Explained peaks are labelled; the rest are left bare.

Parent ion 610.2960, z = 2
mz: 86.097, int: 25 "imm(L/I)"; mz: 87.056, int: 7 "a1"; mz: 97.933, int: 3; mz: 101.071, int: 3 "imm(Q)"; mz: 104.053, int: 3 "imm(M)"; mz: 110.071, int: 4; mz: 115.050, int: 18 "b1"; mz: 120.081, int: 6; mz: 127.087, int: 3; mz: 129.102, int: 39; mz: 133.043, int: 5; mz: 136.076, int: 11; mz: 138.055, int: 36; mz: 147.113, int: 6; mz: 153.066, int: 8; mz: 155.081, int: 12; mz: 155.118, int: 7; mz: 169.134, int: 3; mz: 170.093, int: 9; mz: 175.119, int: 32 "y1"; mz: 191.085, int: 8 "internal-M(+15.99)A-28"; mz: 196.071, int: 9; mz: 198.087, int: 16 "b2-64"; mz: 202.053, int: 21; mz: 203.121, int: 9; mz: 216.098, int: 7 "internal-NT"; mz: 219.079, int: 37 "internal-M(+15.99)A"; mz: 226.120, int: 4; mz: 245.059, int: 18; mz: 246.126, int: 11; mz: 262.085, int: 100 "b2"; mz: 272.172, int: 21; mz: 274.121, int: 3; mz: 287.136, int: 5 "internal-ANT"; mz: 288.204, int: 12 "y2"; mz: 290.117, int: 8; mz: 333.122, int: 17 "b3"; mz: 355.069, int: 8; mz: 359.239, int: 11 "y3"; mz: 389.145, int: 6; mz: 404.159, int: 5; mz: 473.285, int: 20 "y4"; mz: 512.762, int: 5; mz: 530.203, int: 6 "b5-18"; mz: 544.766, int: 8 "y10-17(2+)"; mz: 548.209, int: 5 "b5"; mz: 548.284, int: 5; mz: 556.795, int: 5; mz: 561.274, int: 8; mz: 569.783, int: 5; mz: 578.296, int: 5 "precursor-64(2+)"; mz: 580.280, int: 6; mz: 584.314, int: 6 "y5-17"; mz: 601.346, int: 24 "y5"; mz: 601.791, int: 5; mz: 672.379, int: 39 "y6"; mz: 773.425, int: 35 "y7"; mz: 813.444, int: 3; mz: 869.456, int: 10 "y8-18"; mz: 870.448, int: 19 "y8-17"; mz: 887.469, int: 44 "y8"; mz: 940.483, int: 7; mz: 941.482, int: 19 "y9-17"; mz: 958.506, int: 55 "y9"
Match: (+43.01)-AM(+15.99)ANTAQNALR (0.85); else other (0.15)
Modified residues: carbamylation on the N-terminus and oxidation on M2
Molecular formula: C47H82N18O18S
Monoisotopic mass: 1218.5775 Da
Error: -0.1 ppm
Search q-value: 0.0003
Residues whose order the peaks leave open: none

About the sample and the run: The sample was obtained from Nematostella vectensis. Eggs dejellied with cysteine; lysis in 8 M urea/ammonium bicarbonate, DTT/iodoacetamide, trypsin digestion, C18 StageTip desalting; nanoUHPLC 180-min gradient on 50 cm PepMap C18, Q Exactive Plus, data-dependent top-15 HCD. The sample was digested using trypsin. MS2 fragmentation method: HCD.